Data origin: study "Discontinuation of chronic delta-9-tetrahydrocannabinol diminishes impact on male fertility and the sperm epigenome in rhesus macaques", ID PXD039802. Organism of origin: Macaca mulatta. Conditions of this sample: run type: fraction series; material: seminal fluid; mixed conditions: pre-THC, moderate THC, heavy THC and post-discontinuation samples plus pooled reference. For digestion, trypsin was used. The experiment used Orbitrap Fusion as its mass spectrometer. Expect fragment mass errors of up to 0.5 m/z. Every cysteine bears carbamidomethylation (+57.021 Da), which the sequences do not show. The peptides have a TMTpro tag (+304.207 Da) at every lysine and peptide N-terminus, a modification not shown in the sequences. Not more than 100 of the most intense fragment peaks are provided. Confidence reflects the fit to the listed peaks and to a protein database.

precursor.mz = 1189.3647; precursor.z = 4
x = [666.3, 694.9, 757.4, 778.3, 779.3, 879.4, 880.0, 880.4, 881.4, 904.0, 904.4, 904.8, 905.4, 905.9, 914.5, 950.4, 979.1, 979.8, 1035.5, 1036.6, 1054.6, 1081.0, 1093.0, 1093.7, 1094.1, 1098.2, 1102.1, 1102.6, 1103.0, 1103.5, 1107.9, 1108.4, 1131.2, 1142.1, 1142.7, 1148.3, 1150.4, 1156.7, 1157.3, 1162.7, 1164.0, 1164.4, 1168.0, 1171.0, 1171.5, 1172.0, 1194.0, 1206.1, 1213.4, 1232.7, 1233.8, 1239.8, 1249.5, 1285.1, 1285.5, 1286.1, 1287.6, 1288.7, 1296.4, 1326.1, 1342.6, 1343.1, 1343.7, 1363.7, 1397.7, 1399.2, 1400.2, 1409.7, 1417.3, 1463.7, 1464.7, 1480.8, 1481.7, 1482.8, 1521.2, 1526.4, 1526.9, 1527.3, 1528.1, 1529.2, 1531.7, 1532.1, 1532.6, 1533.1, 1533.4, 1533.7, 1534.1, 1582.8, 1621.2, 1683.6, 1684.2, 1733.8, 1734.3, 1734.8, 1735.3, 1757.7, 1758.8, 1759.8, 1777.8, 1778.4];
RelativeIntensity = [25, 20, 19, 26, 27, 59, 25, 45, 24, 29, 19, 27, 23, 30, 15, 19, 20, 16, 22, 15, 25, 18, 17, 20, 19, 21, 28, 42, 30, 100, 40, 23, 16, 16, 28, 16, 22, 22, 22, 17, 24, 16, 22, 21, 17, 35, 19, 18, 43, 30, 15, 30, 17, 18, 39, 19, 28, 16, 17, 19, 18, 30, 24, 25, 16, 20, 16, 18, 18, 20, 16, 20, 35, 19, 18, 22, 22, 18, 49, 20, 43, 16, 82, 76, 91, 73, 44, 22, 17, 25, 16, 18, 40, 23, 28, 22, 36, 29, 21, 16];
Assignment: KTFSQSPQGEEELDVEFLMEETSDRPENLITNK selected as M+1
Est. probability: 65%
Next best: KTFSQSPQ(+0.98)GEEELDVEFLMEETSDRPENLITNK 10%; KTFSQ(+0.98)SPQGEEELDVEFLMEETSDRPENLITNK 5%; KTFSQSPQGEEELDVEFLMEETSDRPEN(+0.98)LITNK 5%; another sequence or form 15%
Measured neutral mass: 4753.430 Da (M+1 peak)
What each peak is, taking the likeliest candidate:
666.3 y3
779.3 y4
1232.7 y8
1171.0 y17++
1285.5 y19++
1343.1 y20++
1399.2 y21++
1463.7 y22++
1528.1 y23++
1621.2 y25++
1734.3 y27++
1287.6 b6
914.5 b11++
979.1 b12++
1142.7 b15++
1531.7 b21++
1683.6 b24++
1054.6 b4-H2O
1233.8 y8 isotope
1288.7 b6 isotope